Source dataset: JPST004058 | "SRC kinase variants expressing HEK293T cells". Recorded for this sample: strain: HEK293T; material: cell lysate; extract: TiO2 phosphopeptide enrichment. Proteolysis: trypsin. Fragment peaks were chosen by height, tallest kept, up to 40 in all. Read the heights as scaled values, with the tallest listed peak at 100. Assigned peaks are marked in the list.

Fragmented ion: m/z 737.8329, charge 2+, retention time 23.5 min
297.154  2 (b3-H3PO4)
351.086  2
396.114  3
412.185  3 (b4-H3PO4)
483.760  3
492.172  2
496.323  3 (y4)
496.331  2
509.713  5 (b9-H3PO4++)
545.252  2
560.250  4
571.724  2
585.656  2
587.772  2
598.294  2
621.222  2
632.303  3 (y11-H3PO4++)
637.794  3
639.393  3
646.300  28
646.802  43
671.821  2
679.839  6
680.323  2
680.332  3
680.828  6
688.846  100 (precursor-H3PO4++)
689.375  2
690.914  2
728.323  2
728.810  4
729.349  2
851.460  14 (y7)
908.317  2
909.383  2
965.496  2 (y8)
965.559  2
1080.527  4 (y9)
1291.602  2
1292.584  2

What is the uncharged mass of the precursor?
1473.651 Da [(m/z − 1.00728) × 2].

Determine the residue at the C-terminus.
K (lysine).

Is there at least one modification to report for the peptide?
Yes, it bears phosphorylation on S2.

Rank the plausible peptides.
IS(ph)NDNPEEHVLK - almost certain

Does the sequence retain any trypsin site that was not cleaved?
Missed cleavages: none.